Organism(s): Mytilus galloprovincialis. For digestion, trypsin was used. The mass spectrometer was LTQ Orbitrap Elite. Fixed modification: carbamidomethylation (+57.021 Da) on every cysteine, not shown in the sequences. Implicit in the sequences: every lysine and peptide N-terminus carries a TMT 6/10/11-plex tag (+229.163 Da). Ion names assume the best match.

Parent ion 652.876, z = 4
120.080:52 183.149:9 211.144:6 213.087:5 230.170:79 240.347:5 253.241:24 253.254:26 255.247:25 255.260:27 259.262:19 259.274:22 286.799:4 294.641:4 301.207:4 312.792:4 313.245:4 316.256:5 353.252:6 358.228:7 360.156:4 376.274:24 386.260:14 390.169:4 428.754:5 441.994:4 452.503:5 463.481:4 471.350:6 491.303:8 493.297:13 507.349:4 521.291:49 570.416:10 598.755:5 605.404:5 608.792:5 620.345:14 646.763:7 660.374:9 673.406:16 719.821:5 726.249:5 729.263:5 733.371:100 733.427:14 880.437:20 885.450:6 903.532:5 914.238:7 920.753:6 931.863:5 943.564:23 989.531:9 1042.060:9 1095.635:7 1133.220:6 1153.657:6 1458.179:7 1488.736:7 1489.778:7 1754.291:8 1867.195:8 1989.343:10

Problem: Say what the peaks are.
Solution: b(5)+ at 733.371; intact tag at 230.170; imm(F) at 120.080; b(3)+ at 521.291; y(1)+ at 376.274; y(6)+ at 943.564; b(6)+ at 880.437; int(SDIK) at 673.406; y(3)+ at 620.345; y(4)+ at 733.427; a(3)+ at 493.297; y(2)+ at 491.303; b(2)+ at 358.228; b(1)+ at 301.207; int(PDF) at 360.156

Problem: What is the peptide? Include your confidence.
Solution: AGYPDFISDIKPILEDK, 99%

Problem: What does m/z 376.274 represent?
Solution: The ion observed at m/z 376.274 is y(1)+. It represents the last residue (K), charge 1+.

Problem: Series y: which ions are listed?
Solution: y1, y2, y3, y4 and y6.

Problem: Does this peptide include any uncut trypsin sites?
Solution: No, none.

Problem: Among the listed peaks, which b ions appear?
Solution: b1, b2, b3, b5 and b6.